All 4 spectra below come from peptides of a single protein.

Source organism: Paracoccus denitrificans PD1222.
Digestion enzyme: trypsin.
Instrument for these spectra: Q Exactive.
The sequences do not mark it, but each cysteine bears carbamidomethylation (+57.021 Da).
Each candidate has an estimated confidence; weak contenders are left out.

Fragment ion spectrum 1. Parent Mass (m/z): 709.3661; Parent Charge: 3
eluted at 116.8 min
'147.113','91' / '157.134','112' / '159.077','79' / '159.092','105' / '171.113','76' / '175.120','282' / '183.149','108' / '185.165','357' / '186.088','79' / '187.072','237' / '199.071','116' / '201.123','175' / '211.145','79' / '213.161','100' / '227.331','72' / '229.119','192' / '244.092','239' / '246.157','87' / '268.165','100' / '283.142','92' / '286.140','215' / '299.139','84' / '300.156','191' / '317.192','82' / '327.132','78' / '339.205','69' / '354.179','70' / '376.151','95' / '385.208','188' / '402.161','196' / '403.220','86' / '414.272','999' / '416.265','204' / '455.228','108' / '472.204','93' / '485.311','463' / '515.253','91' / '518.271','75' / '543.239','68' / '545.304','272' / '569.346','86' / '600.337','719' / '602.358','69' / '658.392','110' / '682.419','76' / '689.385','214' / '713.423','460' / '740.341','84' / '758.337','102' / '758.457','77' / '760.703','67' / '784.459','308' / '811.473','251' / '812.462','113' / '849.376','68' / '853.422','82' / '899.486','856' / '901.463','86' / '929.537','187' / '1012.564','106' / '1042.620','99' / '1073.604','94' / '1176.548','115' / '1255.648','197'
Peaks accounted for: y1 (147.113) | y4 (414.272) | y5 (485.311) | y6 (600.337) | y7 (713.423) | y8 (784.459) | y9 (899.486) | y10 (1012.564) | y13 (1255.648) | b4 (402.161) | b5 (515.253) | b7 (758.337) | b2-H2O (199.071) | b3-H2O (327.132) | b7-H2O (740.341) | b8-H2O (853.422) | int. GE-CO (159.077) | int. GL (171.113) | int. QG (186.088) | int. GE (187.072) | int. ID-CO (201.123) | int. ID (229.119) | int. GGE (244.092) | int. PGL (268.165) | int. GEI (300.156) | int. APGL (339.205) | imm(W) (159.092)
Candidate: DTQGLGWIGGEIDAIDAPGLK (prob. 99%)

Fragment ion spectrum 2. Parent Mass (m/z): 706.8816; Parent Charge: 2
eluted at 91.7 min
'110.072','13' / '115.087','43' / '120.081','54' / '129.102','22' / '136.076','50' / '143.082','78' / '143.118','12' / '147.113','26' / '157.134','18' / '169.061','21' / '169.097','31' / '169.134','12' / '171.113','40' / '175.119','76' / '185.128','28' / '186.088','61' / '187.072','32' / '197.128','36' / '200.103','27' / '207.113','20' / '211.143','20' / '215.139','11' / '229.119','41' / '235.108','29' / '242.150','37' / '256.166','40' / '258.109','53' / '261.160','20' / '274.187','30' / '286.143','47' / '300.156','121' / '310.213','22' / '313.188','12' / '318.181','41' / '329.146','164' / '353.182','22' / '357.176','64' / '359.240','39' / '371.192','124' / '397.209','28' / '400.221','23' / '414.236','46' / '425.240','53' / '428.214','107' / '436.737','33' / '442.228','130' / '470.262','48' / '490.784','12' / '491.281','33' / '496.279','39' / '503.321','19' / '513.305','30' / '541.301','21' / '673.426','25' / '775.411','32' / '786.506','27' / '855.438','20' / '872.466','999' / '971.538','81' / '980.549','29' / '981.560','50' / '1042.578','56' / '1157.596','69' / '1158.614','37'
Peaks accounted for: y1 (175.119) | y3 (359.240) | y7 (775.411) | y8 (872.466) | y8 2+ (436.737) | y9 (971.538) | y10 (1042.578) | y11 (1157.596) | b2 (143.082) | b3 (256.166) | b4 (371.192) | b5 (442.228) | b6 (541.301) | y8-NH3 (855.438) | b4-H2O (353.182) | a2 (115.087) | a5 (414.236) | a6 (513.305) | int. AV-CO (143.118) | int. AL-CO (157.134) | int. VP-CO (169.134) | int. AV (171.113) | int. AL (185.128) | int. DA (187.072) | int. VP (197.128) | int. LD (229.119) | int. ALD (300.156)
Candidate: AALDAVPGMVEALR (prob. 99%)

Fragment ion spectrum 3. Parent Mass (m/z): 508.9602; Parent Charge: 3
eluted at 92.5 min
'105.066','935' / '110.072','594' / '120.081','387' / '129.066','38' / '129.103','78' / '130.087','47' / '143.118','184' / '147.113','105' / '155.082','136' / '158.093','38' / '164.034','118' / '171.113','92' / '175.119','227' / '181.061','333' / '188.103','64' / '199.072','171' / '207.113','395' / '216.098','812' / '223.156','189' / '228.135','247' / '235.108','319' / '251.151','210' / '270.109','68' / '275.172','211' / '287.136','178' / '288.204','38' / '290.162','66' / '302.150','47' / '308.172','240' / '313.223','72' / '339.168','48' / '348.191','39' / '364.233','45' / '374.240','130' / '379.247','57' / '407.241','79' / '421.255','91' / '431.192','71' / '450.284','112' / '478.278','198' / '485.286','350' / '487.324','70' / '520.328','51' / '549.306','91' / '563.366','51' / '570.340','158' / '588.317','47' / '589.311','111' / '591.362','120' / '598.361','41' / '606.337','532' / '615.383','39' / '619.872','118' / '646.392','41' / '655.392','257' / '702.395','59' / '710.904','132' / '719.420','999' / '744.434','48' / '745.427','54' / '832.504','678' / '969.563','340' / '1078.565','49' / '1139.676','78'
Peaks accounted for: y1 (175.119) | y2 (288.204) | y5 (606.337) | y6 (719.420) | y7 (832.504) | y8 (969.563) | y8 2+ (485.286) | y10 (1139.676) | y10 2+ (570.340) | y11 2+ (619.872) | y12 2+ (655.392) | b2 (216.098) | b3 (287.136) | y1-NH3 (158.093) | y5-NH3 (589.311) | y6-NH3 (702.395) | y13-NH3 2+ (710.904) | b2-NH3 (199.072) | b3-NH3 (270.109) | a2 (188.103) | int. AV-CO (143.118) | int. AV (171.113) | int. LH-CO (223.156) | int. AVG (228.135) | int. LH (251.151) | int. GLH (308.172) | int. LHI (364.233) | int. VGLH (407.241) | int. GLHI (421.255) | imm(H) (110.072) | imm(F) (120.081)
Candidate: SQAVGLHIIGNFLR (prob. 99%)
Probable co-eluting peptide: SFIPGFEEQLVGAK (3+, m/z 507.94): y1 (147.113) | b2 (235.108) | y3 (275.172) | b3 (348.191) | y4 (374.240) | y5 (487.324) | y6 (615.383)

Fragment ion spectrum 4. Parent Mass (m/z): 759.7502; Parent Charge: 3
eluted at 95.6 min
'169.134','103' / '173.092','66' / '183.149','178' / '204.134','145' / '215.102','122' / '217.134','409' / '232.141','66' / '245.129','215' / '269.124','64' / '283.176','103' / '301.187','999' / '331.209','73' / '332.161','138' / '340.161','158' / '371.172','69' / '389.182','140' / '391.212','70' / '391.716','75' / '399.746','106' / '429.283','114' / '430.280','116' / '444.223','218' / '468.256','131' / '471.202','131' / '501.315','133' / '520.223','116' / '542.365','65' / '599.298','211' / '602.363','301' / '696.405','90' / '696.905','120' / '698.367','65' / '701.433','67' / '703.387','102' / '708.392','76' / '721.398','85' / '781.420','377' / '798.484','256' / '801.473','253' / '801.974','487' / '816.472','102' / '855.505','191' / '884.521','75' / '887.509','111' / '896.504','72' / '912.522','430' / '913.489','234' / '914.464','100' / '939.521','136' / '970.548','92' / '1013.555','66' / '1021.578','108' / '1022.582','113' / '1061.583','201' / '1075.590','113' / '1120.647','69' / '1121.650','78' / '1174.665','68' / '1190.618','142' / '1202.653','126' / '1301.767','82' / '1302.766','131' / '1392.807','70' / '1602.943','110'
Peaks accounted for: y2 (232.141) | y3 (331.209) | y4 (430.280) | y5 (501.315) | y6 (602.363) | y7 (701.433) | y8 (798.484) | y8 2+ (399.746) | y9 (855.505) | y10 (912.522) | y11 (1075.590) | y12 (1190.618) | b7 (703.387) | b8 (816.472) | b9 (887.509) | b12 (1202.653) | y19-H2O 2+ (939.521) | b10-H2O (970.548) | a12 (1174.665)
Candidate: VANPAHLLATVDYGGPVTAVVGR (prob. 99%)
Probable co-eluting peptide: VDVKPGNAMPFSGMPIGTIVHNVELKPGK (4+, m/z 758.91): y2 (204.134) | b2 (215.102) | y3 (301.187) | y4 (429.283) | y5 (542.365) | b8 (781.420) | y8 (884.521) | y9 (1021.578) | y10 (1120.647)

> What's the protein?
Imidazole glycerol phosphate synthase subunit HisH (hisH, A1B385).

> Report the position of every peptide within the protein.
AALDAVPGMVEALR (59-72), DTQGLGWIGGEIDAIDAPGLK (101-121), VANPAHLLATVDYGGPVTAVVGR (158-180), SQAVGLHIIGNFLR (193-206).

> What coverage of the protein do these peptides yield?
Sequence coverage is 34% (72 of 209 residues).